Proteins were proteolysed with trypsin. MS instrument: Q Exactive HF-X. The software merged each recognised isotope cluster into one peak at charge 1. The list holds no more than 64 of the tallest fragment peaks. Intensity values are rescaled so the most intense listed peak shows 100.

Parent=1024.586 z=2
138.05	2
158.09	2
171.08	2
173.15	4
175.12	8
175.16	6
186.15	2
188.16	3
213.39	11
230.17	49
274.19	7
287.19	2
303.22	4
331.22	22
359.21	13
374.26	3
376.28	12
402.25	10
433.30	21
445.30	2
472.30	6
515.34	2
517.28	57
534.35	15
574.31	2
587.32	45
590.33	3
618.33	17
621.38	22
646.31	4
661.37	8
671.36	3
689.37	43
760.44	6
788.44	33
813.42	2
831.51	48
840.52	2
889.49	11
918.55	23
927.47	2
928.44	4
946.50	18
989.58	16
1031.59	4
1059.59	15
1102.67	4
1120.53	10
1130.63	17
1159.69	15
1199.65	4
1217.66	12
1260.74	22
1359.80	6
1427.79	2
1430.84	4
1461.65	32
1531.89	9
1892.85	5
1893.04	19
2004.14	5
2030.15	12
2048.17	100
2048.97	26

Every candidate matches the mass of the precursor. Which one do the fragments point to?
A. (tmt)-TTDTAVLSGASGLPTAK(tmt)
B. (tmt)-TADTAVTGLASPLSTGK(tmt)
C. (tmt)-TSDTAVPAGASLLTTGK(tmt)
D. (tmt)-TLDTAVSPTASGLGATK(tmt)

B.

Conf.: confident, 99%
Fragment ions: 230.17 (cleaved tag), 303.22 (a1), 331.22 (b1), 374.26 (a2), 376.28 (y1), 402.25 (b2), 433.30 (y2), 517.28 (b3), 534.35 (y3), 590.33 (a4), 618.33 (b4), 621.38 (y4), 661.37 (a5), 671.36 (b5-H2O), 689.37 (b5), 760.44 (a6), 788.44 (b6), 831.51 (y6), 889.49 (b7), 918.55 (y7), 946.50 (b8), 989.58 (y8), 1031.59 (a9), 1059.59 (b9), 1102.67 (y9), 1130.63 (b10), 1159.69 (y10), 1199.65 (b11-H2O), 1217.66 (b11), 1260.74 (y11), 1359.80 (y12), 1427.79 (b13), 1430.84 (y13), 1531.89 (y14), 2048.17 (parent)